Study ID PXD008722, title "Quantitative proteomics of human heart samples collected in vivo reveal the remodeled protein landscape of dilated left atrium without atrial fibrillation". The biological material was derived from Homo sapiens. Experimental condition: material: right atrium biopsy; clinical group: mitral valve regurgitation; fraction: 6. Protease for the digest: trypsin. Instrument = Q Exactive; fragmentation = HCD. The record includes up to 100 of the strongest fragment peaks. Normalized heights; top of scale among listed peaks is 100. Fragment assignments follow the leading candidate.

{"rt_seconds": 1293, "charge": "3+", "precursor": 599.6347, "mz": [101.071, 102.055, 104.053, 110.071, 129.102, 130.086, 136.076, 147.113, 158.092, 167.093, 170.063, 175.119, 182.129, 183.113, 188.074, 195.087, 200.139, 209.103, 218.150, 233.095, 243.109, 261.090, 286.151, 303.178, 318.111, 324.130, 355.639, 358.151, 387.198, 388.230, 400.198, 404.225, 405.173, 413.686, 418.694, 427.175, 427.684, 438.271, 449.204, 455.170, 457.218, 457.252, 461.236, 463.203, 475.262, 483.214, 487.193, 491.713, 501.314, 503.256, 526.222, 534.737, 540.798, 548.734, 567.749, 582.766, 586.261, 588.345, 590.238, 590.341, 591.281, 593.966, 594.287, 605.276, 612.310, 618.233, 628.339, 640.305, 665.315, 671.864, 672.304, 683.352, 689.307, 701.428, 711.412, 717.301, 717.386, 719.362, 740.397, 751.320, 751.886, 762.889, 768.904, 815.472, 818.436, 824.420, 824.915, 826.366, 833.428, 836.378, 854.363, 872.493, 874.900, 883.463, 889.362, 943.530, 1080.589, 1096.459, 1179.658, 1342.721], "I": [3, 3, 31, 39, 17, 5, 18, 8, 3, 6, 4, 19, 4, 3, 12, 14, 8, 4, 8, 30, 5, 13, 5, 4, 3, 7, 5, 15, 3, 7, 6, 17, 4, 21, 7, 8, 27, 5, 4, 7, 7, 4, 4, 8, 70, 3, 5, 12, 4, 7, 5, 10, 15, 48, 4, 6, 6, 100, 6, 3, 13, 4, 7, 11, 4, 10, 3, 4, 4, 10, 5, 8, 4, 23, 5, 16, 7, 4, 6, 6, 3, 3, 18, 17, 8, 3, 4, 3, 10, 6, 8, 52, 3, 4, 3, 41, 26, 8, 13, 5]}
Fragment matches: 175.119 y1, 303.178 y2, 404.225 y3, 475.262 y4, 588.345 y5, 701.428 y6, 815.472 y7, 872.493 y8, 943.530 y9, 1080.589 y10, 540.798 y10 2+, 1179.658 y11, 1342.721 y12, 671.864 y12 2+, 740.397 y13 2+, 768.904 y14 2+, 833.428 y15 2+, 261.090 b2, 318.111 b3, 455.170 b4, 618.233 b5, 717.301 b6, 854.363 b7, 427.684 b7 2+, 463.203 b8 2+, 491.713 b9 2+, 1096.459 b10, 548.734 b10 2+, 605.276 b11 2+, 158.092 y1-NH3, 286.151 y2-NH3, 387.198 y3-NH3, 457.252 y4-H2O, 824.420 y15-H2O 2+, 824.915 y15-NH3 2+, 233.095 a2, 427.175 a4, 590.238 a5, 689.307 a6, 826.366 a7, 167.093 GH-CO internal, 195.087 GH internal, 209.103 HA internal, 243.109 AGN internal, 324.130 EGH internal, 358.151 GHY internal, 400.198 HYV internal, 457.218 GHYV internal, 487.193 EGHY internal, 101.071 Q immonium, 102.055 E immonium, 104.053 M immonium, 110.071 H immonium, 136.076 Y immonium
Sequence: MEGHYVHAGNIIATQR
Certainty: 99%
Next best: -
PTMs: none; Chemical formula: C77H121N25O23S; Calculated mass: 1795.8788 Da; Explained intensity: 75%; Cleavages seen: 15 of 15; Protein: Large ribosomal subunit protein bL27m (MRPL27, Q9P0M9); Protein positions: 56-71; Organism: Homo sapiens; Order taken from the database: none